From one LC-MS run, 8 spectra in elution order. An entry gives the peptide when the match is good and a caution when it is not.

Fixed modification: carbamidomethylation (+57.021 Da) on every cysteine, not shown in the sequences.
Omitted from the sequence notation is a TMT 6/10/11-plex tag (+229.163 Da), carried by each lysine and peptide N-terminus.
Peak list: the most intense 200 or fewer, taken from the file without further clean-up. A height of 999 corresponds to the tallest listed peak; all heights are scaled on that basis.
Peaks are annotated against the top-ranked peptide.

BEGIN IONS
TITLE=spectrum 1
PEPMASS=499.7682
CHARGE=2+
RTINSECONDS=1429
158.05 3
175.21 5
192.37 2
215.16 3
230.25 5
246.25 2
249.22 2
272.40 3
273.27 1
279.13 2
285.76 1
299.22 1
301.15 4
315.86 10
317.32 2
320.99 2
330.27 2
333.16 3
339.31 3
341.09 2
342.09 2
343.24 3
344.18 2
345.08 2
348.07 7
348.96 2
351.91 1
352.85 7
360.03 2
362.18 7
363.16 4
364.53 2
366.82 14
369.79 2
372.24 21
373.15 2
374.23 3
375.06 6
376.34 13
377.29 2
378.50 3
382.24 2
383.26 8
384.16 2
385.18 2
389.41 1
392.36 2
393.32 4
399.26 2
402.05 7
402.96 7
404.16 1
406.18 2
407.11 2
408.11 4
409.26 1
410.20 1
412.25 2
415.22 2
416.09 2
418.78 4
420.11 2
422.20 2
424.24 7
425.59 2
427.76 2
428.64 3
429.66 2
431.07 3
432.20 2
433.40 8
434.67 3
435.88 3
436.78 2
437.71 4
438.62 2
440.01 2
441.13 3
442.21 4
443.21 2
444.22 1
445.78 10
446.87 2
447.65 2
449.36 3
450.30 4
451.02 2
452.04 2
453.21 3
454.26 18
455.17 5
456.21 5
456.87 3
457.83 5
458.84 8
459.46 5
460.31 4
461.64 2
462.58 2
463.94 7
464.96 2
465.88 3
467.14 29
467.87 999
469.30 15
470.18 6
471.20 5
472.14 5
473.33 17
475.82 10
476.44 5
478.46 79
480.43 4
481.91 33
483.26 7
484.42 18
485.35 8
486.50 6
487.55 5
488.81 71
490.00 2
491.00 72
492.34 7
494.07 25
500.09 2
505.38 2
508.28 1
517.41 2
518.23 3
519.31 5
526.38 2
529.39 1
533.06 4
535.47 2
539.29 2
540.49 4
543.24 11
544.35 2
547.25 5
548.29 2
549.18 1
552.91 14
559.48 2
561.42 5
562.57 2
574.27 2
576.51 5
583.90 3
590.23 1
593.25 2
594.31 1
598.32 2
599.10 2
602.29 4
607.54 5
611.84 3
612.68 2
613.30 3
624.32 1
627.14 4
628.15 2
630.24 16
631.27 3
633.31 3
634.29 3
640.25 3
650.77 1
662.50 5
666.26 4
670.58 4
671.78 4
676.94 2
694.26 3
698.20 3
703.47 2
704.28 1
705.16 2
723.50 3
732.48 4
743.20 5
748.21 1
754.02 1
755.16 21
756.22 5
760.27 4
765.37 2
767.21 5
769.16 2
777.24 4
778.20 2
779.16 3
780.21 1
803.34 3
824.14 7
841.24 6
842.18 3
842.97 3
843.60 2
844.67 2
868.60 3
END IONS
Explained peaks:
372.24  b2
491.00  precursor-H2O 2+
373.15  b2 13C
Sequences that fit:
1. AAFM[Oxidation]TGR (confidence 0.60)
Measured neutral mass: 997.522 Da

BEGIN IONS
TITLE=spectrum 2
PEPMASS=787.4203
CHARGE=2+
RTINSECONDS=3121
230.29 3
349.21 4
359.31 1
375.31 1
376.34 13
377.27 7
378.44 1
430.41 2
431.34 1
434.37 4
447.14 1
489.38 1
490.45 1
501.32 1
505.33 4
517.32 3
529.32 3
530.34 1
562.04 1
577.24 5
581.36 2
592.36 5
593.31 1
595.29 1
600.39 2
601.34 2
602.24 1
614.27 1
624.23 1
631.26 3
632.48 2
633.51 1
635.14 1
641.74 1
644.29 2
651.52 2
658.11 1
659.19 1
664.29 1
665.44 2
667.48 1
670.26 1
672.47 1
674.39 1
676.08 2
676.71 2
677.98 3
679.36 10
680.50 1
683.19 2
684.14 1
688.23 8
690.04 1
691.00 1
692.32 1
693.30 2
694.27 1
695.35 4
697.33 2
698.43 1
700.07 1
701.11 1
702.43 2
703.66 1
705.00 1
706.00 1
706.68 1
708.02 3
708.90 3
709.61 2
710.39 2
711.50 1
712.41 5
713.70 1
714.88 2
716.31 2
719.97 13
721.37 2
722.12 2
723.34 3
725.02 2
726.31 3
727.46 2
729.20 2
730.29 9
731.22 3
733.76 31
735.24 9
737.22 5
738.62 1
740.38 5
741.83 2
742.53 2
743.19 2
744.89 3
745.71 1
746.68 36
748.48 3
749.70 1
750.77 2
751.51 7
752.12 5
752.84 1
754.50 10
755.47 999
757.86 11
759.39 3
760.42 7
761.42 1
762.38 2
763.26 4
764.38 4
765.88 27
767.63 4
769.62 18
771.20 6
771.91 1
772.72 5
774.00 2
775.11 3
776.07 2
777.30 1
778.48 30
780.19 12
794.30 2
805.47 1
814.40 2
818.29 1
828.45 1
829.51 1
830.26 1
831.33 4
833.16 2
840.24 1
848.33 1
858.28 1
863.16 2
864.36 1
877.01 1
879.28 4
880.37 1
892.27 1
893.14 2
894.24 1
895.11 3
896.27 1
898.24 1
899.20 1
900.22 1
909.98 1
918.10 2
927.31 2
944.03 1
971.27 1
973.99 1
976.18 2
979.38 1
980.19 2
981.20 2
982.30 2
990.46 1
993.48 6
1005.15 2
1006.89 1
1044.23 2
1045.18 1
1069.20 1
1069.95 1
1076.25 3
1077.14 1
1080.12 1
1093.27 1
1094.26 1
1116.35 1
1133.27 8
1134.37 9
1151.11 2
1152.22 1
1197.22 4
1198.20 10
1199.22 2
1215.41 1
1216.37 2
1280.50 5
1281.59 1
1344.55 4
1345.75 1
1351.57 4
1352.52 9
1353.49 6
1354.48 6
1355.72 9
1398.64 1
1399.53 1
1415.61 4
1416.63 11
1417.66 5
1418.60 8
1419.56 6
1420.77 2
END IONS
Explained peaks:
778.48  precursor-H2O 2+
Sequences that fit:
1. FGM[Oxidation]NVTSSEK (confidence 0.60)
Measured neutral mass: 1572.826 Da

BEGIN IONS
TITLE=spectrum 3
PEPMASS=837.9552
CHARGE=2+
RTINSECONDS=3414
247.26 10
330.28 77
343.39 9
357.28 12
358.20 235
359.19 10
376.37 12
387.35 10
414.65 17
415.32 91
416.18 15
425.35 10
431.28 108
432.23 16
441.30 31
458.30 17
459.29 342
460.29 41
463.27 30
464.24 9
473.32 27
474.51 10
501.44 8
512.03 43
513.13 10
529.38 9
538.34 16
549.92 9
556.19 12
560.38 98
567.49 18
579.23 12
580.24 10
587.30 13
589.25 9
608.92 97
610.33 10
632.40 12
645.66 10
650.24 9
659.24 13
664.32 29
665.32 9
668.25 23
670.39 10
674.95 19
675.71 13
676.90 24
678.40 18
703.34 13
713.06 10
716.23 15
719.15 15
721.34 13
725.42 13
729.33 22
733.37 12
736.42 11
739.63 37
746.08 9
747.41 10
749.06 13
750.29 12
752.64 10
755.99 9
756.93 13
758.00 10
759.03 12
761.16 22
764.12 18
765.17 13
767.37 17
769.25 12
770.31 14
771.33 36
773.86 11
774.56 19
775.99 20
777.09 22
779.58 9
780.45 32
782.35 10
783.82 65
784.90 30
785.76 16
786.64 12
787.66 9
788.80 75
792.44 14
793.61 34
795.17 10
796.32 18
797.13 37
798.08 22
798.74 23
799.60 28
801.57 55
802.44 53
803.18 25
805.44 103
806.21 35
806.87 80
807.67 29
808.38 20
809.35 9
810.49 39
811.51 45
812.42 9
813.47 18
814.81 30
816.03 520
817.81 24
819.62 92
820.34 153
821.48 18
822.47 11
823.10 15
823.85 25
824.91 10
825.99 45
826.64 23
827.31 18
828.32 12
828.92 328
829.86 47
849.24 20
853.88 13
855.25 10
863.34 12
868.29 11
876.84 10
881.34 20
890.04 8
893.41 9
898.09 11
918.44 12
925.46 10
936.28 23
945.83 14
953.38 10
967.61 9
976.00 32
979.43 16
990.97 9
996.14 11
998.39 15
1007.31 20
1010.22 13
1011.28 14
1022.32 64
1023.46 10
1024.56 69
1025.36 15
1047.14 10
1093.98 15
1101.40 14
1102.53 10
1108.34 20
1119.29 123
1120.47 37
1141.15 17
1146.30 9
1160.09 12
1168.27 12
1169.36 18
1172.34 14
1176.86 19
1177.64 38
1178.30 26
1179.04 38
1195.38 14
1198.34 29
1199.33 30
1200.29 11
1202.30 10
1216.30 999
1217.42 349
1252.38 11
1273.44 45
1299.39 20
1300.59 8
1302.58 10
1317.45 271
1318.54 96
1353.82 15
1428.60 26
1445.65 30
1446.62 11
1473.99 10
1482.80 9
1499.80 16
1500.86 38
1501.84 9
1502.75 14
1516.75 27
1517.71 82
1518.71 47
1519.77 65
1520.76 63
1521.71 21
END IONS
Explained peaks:
668.25  y6
1022.32  y10
1119.29  y11
560.38  y11 2+
1216.30  y12
608.92  y12 2+
1317.45  y13
358.20  b1
459.29  b2
849.24  b6
936.28  b7
1108.34  b9
1198.34  y12-H2O
1199.33  y12-NH3
1299.39  y13-H2O
431.28  a2
828.92  precursor-H2O 2+
359.19  b1 13C
460.29  b2 13C
1023.46  y10 13C
1120.47  y11 13C
1200.29  y12-NH3 13C
1217.42  y12 13C
1300.59  y13-H2O 13C
1318.54  y13 13C
Sequences that fit:
1. QTPPPVSATSGTFR (confidence 0.99)
Mass error: +1.1 ppm
Cleavages seen: 8 of 13
Protein: Homeobox-containing protein 1 (HMBOX1, Q6NT76)
Measured neutral mass: 1673.896 Da

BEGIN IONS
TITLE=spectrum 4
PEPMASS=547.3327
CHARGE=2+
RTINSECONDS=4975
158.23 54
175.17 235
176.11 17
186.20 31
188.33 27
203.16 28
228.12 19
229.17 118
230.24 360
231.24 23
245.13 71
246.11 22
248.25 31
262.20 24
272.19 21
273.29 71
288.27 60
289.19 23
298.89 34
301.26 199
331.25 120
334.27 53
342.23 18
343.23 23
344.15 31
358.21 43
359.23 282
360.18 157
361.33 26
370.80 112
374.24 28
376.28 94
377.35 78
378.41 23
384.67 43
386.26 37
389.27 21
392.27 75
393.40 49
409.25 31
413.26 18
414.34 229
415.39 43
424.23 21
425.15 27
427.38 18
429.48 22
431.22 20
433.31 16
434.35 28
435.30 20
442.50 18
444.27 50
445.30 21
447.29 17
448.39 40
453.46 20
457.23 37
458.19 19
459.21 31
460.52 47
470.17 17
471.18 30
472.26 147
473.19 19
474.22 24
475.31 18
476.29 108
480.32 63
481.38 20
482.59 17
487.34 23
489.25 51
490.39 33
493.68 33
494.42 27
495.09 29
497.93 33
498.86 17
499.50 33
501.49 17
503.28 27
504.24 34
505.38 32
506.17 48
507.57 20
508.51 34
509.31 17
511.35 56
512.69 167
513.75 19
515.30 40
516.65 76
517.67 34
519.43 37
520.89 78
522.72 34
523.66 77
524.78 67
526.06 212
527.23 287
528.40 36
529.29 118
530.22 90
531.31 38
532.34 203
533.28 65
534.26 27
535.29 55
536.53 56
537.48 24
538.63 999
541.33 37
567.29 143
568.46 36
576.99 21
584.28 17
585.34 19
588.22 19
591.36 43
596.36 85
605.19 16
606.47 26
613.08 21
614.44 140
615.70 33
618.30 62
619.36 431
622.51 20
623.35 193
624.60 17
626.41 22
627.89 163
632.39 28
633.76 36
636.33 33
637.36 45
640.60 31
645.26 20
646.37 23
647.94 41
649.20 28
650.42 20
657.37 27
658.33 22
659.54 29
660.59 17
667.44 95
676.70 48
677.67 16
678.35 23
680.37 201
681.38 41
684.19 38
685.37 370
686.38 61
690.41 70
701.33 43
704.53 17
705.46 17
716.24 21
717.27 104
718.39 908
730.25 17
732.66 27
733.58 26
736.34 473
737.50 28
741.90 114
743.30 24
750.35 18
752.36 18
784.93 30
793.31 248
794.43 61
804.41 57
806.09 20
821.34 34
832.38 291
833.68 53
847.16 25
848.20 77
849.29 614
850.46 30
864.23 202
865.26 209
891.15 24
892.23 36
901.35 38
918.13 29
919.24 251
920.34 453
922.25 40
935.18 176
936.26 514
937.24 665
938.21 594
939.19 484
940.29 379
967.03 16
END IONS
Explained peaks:
175.17  y1
567.29  y5
680.37  y6
793.31  y7
301.26  b1
414.34  b2
527.23  b3
614.44  b4
685.37  b5
832.38  b6
596.36  b4-H2O
667.44  b5-H2O
538.63  precursor-H2O 2+
415.39  b2 13C
528.40  b3 13C
568.46  y5 13C
681.38  y6 13C
686.38  b5 13C
794.43  y7 13C
Sequences that fit:
1. ALISAFSR (confidence 0.99)
Mass error: +1.3 ppm
Cleavages seen: 7 of 7
Measured neutral mass: 1092.651 Da

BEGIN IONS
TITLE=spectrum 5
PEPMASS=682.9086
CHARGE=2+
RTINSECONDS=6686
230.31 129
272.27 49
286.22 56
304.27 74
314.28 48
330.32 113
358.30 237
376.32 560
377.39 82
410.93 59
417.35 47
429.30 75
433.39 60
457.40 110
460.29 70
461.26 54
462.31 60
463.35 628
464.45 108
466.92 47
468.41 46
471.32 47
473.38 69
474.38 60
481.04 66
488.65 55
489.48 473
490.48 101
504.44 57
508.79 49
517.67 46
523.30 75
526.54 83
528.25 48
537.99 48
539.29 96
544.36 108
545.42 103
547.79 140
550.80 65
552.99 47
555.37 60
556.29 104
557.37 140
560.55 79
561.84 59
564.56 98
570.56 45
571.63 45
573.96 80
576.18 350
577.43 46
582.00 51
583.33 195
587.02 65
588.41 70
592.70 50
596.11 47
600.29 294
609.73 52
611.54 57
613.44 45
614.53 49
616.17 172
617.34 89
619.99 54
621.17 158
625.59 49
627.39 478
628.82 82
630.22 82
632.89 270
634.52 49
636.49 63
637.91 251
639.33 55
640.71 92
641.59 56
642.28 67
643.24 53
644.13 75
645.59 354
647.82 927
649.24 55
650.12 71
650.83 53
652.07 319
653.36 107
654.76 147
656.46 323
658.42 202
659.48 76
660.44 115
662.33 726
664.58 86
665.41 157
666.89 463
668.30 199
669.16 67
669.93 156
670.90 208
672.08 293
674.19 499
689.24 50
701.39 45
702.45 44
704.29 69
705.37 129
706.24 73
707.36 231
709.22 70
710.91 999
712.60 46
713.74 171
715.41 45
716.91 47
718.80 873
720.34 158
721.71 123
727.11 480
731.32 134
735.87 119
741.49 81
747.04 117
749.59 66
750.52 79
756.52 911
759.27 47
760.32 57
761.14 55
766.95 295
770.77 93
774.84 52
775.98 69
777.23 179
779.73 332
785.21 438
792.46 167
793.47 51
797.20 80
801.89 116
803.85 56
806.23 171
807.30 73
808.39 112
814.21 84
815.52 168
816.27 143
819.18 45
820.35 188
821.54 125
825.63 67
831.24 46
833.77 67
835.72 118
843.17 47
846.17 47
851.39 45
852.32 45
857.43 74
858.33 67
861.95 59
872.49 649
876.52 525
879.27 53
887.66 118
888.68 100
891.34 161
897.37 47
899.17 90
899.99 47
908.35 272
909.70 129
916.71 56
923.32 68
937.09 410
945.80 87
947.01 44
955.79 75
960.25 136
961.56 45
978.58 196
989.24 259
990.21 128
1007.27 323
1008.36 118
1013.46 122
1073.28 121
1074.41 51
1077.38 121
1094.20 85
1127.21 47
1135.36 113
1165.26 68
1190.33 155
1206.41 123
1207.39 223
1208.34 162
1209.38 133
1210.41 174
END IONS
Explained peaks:
658.42  y6
908.35  y8
358.30  b1
457.40  b2
544.36  b3
707.36  b4
820.35  b5
978.58  b7
961.56  b7-NH3
330.32  a1
429.30  a2
674.19  precursor-H2O 2+
659.48  y6 13C
Sequences that fit:
1. QVSYLASIVR (confidence 0.90)
Mass error: +0.0 ppm
Cleavages seen: 6 of 9
Protein: Ectopic P granules protein 5 homolog (EPG5, Q9HCE0)
Measured neutral mass: 1363.803 Da

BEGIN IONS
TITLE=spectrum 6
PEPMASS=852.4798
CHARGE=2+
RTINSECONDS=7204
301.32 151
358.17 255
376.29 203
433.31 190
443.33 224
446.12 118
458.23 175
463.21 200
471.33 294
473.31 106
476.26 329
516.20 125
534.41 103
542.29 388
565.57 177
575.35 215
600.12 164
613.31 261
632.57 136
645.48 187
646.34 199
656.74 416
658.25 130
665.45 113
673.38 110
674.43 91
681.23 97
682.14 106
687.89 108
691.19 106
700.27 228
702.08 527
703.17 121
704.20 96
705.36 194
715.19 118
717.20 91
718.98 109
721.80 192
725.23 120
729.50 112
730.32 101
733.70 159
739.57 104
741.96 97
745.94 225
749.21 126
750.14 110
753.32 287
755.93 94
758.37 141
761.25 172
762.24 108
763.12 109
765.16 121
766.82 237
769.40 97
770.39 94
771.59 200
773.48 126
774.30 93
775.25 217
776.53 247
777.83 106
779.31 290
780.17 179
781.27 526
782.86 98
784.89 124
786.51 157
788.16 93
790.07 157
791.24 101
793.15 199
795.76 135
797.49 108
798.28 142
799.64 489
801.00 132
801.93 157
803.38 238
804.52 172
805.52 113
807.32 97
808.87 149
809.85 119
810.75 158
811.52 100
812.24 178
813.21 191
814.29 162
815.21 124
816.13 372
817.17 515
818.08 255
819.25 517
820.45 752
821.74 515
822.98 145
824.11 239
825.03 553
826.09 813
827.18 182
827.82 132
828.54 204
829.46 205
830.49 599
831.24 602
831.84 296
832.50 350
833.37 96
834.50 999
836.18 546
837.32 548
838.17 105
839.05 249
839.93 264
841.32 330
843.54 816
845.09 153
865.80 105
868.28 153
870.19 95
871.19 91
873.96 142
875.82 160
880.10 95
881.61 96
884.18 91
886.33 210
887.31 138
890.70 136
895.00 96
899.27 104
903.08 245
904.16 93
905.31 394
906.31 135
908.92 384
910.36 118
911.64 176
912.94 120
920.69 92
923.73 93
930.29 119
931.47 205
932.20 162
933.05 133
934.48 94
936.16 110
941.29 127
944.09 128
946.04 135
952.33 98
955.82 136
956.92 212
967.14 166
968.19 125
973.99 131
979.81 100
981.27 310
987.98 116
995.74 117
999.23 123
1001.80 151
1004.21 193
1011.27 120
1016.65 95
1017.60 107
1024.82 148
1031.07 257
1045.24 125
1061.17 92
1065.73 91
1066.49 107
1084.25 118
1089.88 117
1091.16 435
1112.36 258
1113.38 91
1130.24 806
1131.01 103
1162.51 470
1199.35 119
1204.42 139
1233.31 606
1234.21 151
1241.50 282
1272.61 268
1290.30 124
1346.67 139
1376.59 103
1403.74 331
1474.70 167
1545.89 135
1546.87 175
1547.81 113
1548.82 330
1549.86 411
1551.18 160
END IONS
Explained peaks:
463.21  y4
705.36  y6
905.31  y8
1162.51  y11
1233.31  y12
1346.67  y13
1403.74  y14
358.17  b2
471.33  b3
542.29  b4
613.31  b5
700.27  b6
886.33  b8
1241.50  b11
843.54  precursor-H2O 2+
887.31  b8 13C
906.31  y8 13C
1234.21  y12 13C
Sequences that fit:
1. AGIAASVSILENSSR (confidence 0.99)
Mass error: +2.0 ppm
Cleavages seen: 10 of 14
Protein: Zinc finger protein 516 (ZNF516, Q92618)
Measured neutral mass: 1702.945 Da

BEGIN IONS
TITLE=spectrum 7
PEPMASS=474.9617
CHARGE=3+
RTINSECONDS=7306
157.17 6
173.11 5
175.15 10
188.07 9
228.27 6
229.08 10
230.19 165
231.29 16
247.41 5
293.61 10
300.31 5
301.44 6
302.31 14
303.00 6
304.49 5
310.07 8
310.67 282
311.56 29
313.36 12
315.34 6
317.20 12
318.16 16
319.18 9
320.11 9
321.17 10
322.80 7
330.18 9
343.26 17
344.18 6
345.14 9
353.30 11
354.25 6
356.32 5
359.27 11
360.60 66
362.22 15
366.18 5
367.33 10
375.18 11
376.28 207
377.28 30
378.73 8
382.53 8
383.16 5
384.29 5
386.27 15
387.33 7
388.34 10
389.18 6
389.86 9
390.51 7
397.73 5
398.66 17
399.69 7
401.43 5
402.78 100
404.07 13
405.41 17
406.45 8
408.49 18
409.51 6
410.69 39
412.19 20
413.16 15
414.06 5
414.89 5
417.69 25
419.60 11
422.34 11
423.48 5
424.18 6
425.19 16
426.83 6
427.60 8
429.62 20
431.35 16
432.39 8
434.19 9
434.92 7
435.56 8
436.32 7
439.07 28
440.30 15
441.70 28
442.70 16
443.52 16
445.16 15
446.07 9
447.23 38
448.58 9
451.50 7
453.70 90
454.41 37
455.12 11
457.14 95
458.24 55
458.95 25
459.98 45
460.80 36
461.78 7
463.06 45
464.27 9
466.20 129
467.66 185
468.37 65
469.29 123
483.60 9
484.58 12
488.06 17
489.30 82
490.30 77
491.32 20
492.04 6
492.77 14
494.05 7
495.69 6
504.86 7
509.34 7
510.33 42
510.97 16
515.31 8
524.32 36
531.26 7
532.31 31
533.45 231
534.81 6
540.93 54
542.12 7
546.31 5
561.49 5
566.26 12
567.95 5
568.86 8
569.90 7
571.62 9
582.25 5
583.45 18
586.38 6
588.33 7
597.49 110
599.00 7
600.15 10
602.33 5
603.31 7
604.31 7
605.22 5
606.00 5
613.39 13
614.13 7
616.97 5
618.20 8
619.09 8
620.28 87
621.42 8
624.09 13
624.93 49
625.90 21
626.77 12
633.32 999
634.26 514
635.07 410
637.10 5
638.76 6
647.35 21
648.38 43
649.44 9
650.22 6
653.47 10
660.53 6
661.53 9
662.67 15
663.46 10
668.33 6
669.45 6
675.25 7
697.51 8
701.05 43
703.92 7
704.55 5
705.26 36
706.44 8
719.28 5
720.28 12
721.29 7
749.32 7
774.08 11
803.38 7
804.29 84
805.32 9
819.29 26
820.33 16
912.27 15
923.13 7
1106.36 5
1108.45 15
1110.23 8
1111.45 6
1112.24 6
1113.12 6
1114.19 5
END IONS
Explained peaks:
376.28  y1
489.30  y2
467.66  y6 2+ or b6 2+
469.29  precursor-H2O 3+
Sequences that fit:
1. M[Oxidation]ITLTELK (confidence 0.45)
2. LFVNTSKR (confidence 0.15)
Measured neutral mass: 1421.863 Da

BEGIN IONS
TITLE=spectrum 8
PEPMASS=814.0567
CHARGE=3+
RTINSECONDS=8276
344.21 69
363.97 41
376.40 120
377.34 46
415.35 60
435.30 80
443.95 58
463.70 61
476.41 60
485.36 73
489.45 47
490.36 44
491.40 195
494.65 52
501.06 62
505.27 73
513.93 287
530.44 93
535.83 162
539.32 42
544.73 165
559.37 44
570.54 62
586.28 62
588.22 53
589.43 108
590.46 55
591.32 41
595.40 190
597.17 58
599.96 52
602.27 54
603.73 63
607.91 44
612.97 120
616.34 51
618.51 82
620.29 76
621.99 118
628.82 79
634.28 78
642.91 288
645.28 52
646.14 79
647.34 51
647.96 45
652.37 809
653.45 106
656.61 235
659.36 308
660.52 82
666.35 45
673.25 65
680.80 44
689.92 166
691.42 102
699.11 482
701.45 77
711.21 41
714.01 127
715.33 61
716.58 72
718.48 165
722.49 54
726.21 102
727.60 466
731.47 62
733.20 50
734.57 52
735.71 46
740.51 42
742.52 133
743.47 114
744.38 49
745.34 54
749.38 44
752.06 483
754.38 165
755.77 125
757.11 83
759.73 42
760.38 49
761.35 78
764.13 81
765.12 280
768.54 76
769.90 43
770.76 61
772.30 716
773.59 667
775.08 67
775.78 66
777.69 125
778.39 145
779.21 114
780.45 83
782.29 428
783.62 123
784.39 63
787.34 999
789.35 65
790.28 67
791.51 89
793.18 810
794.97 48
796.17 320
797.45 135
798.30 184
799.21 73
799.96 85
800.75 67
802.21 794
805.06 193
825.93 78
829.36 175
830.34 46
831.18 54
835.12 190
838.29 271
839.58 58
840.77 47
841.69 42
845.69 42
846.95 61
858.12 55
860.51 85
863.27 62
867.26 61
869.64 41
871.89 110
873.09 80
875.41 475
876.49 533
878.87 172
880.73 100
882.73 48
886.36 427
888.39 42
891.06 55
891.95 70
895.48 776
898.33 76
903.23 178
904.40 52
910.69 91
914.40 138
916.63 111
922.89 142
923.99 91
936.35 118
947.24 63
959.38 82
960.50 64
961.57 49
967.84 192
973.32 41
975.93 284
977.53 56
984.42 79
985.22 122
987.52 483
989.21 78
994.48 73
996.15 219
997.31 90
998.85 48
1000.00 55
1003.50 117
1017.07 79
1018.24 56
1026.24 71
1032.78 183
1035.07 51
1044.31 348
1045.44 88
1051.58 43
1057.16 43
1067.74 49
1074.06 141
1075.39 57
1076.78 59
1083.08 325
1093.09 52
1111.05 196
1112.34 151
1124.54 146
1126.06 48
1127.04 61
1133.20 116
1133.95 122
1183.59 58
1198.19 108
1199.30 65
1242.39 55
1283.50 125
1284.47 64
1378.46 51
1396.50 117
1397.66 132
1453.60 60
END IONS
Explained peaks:
435.30  y3
595.40  y4
652.37  y5
838.29  y6
895.48  y7
1396.50  y12
699.11  y12 2+
1453.60  y13
727.60  y13 2+
777.69  y14 2+
835.12  y16 2+
344.21  b1
491.40  b2
588.22  b3
659.36  b4
772.30  b5
829.36  b6
886.36  b7
987.52  b8
1044.31  b9
621.99  b11 2+
773.59  b14 2+
802.21  b15 2+
1003.50  b18 2+
754.38  b5-H2O
612.97  b11-H2O 2+
714.01  b13-H2O 2+
793.18  b15-H2O 2+
653.45  y5 13C
660.52  b4 13C
830.34  b6 13C
1045.44  b9 13C
Sequences that fit:
1. NFPAIGGTGPTSDTGWGCM[Oxidation]LR (confidence 0.99)
Mass error: -1.3 ppm
Cleavages seen: 15 of 20
Protein: Cysteine protease ATG4B (ATG4B, Q9Y4P1)
Measured neutral mass: 2439.148 Da

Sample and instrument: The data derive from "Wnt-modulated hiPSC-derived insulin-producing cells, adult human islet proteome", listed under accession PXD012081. Source species: Homo sapiens. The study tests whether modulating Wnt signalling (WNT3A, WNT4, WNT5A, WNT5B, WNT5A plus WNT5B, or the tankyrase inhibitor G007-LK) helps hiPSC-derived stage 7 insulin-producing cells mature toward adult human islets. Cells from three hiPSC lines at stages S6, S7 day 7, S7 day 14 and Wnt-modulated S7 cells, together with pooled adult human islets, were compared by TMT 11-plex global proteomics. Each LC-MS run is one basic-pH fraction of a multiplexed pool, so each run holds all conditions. Recorded for this sample: run type: fraction series; material: hiPSC-derived pancreatic endocrine cells and adult pancreatic islets (mixed in TMT pool); extract: basic pH reversed-phase peptide fraction. Cleaved with trypsin. The mass spectrometer used was Orbitrap Fusion, with CID as the fragmentation method. Low-resolution MS/MS; allow 0.5 m/z on fragment masses.